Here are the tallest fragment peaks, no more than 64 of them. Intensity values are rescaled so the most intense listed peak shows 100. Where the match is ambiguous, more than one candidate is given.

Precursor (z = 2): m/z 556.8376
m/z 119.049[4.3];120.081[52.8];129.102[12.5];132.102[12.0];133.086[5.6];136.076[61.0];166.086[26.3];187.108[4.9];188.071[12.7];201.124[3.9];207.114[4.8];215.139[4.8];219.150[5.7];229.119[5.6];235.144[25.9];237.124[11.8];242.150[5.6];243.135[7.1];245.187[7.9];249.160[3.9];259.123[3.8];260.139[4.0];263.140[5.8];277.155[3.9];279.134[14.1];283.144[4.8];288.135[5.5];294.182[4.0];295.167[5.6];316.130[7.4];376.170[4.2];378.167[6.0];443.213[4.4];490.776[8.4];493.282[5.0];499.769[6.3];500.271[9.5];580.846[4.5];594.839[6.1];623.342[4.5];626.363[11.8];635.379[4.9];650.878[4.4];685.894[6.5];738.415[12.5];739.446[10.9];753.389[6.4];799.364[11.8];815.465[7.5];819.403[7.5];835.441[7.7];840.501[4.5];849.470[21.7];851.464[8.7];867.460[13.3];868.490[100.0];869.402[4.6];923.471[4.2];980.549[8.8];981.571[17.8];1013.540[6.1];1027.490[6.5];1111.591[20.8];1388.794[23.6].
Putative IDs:
- KIQQGALELL: 85%
Mods: none | Molecular formula: C50H89N13O15 | Calculated monoisotopic mass: 1111.6601 Da | Share of listed intensity explained: 24% | Precursor neutral mass: 1111.661 Da
Peak labels: y1 (132.102) | internal GAL (242.150) | y2 (245.187) | b6 (626.363) | b7 (739.446) | b8-NH3 (851.464) | b8 (868.490) | b9 (981.571)

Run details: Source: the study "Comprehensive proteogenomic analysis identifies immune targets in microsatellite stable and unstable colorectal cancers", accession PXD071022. The biological material was derived from Homo sapiens. Conditions of this sample: material: primary tumor tissue (large intestine); clinical group: colorectal adenocarcinoma; extract: HLA class I peptides (W6/32 immunoprecipitation). No enzymatic digestion preceded the measurement of these peptides. Which instrument? Orbitrap Ascend.